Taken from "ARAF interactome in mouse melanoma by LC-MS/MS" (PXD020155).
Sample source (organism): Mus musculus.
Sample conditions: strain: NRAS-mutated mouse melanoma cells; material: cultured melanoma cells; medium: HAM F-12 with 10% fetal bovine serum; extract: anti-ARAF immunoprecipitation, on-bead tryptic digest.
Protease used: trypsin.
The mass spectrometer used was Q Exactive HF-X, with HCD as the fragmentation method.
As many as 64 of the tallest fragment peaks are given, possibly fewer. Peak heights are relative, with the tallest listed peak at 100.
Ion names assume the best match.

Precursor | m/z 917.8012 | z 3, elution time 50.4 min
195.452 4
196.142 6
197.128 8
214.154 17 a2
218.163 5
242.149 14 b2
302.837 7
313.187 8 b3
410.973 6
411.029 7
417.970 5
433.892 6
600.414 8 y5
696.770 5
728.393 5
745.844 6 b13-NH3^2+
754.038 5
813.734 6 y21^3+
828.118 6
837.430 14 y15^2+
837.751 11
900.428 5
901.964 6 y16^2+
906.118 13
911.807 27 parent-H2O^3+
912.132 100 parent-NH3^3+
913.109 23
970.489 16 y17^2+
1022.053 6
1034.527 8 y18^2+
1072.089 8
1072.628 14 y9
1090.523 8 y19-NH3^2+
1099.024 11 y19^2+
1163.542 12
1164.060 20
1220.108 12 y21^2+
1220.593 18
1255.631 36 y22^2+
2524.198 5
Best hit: QLALEEQHEREGSGDEETLALLKR - strong
Mods: none
Molecular formula: C115H191N35O43
Monoisotopic mass: 2750.3835 Da
Precursor mass error: -0.6 ppm
Share of listed intensity explained: 62%
Species: Mus musculus
Order not shown by the fragments: Q1-L2, L4-E5, R10-D15, E16-L19, A20-R24